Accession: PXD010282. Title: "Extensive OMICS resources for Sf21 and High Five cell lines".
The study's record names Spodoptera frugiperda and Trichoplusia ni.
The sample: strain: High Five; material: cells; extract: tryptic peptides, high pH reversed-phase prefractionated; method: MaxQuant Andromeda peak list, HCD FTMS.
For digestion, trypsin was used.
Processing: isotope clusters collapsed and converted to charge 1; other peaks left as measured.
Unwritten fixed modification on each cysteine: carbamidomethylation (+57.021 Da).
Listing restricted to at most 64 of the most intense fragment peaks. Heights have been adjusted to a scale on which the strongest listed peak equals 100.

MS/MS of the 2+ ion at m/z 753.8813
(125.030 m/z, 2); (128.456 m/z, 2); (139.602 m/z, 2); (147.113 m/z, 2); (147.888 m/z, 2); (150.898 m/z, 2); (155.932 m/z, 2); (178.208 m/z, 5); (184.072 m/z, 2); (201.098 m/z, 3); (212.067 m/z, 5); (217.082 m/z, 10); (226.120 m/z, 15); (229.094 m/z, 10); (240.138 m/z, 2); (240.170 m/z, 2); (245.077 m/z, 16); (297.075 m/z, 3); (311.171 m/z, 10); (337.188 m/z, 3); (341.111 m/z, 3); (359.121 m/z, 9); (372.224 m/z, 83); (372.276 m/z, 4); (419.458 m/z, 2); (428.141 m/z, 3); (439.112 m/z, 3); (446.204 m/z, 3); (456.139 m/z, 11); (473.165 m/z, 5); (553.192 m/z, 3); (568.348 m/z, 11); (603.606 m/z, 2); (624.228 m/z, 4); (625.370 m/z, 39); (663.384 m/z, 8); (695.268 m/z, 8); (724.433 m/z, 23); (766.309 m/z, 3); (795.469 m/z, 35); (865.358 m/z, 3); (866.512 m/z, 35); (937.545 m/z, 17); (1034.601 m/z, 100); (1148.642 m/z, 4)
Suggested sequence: DENNPAAAVGPVPQK - near certain, 99%
Modified residues: none | Chemical formula: C64H103N19O23 | Calculated monoisotopic mass: 1505.7474 Da | Share of listed intensity explained: 89% | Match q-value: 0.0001 | Source protein: Uncharacterized protein LOC113506337 isoform X1 (LOC113506337, A0A7E5WXF5) | Taxon: Trichoplusia ni | Neutral mass: 1505.748 Da | Stretches of unproven order: D1-E2, P11-V12, P13-Q14
Explained peaks: y_11 at 1034.60, y_3 at 372.22, y_6 at 625.37, y_8 at 795.47, y_9 at 866.51, y_7 at 724.43, y_10 at 937.55, b_2 at 245.08, internal PQ at 226.12, y_5 at 568.35, b_4-NH3 at 456.14, a_2 at 217.08, internal PAAA at 311.17, internal NN at 229.09, b_3 at 359.12, b_7-NH3 at 695.27, b_4 at 473.17, b_6-NH3 at 624.23, y_12 at 1148.64, b_3-H2O at 341.11, internal NN-CO at 201.10, b_9-NH3 at 865.36, b_5-NH3 at 553.19, b_8-NH3 at 766.31, y_1 at 147.11